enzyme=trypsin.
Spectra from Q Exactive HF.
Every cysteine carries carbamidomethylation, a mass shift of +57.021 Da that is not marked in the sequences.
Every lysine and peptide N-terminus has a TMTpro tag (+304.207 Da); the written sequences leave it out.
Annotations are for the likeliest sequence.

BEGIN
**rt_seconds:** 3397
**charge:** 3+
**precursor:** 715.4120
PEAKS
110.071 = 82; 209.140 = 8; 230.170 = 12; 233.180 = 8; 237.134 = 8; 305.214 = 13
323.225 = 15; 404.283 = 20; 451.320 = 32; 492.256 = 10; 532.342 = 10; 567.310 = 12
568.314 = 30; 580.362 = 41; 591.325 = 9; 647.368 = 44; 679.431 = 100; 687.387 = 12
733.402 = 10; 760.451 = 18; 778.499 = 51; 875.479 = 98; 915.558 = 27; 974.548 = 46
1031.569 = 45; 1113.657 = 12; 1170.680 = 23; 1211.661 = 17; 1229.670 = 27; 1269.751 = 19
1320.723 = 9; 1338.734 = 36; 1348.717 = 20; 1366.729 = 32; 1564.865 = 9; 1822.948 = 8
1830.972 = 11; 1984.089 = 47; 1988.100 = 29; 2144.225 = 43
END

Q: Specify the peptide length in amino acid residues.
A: A total of 14 residues.

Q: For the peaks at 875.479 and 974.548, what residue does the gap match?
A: The spacing comes out at 99.069. That corresponds to valine (V), residue mass 99.068.

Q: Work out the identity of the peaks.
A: [(451.320, "y1+"), (580.362, "y2+"), (679.431, "y3+"), (778.499, "y4+"), (915.558, "y5+"), (1113.657, "y7+"), (1170.680, "y8+"), (1269.751, "y9+"), (404.283, "b1+"), (532.342, "b2+"), (647.368, "b3+"), (760.451, "b4+"), (875.479, "b5+"), (974.548, "b6+"), (1031.569, "b7+"), (1229.670, "b9+"), (1366.729, "b10+"), (733.402, "b11++"), (1564.865, "b12+"), (1211.661, "b9-H2O+"), (1348.717, "b10-H2O+"), (1338.734, "a10+"), (2144.225, "precursor+"), (209.140, "HV-CO internal"), (237.134, "HV internal"), (110.071, "immonium H"), (305.214, "cleaved tag")]

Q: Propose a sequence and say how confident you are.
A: VQDIDVGPTHVVEK
Confidence in the match: firm, 99%